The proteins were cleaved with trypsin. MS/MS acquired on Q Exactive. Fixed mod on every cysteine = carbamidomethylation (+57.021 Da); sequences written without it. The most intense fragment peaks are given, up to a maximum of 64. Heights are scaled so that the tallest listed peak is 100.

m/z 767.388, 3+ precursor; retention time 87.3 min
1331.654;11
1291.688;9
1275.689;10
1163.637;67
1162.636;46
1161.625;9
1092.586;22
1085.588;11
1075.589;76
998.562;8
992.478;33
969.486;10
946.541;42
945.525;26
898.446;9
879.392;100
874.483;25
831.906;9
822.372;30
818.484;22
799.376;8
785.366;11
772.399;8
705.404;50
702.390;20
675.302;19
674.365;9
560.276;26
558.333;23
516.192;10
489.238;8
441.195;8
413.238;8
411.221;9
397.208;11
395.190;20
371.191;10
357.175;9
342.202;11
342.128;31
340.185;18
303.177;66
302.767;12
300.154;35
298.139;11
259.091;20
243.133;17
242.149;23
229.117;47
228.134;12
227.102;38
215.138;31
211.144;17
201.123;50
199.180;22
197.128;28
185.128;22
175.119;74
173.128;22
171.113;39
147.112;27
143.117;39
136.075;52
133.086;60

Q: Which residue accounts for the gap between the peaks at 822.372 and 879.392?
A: Gap: 57.020 | Match: glycine (G) | Residue mass: 57.021

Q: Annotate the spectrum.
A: [(175.119, "y1 +R"), (303.177, "y2 +Q"), (489.238, "y4 +AD"), (560.276, "y5 +A"), (675.302, "y6 +D"), (822.372, "y7 +F"), (879.392, "y8 +G"), (992.478, "y9 +I"), (1331.654, "y12 +PEI"), (171.113, "b2 +AV"), (242.149, "b3 +A"), (357.175, "b4 +N[Deamidated]"), (785.366, "b8"), (898.446, "b9 +I"), (969.486, "b10 +A"), (143.117, "a2"), (298.139, "internal APE"), (340.185, "internal PEI"), (411.221, "internal IAPE"), (413.238, "internal EIIG")]

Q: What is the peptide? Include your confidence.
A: AVAN[Deamidated]VN[Deamidated]DVIAPEIIGFDAADQR (prob. 0.95)

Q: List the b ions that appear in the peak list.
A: b2, b3, b4, b8, b9 and b10.

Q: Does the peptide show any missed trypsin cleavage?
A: Zero.

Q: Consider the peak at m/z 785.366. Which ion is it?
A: The peak at m/z 785.366 belongs to b8, i.e. the first 8 residues (AVANVNDV), charge 1+.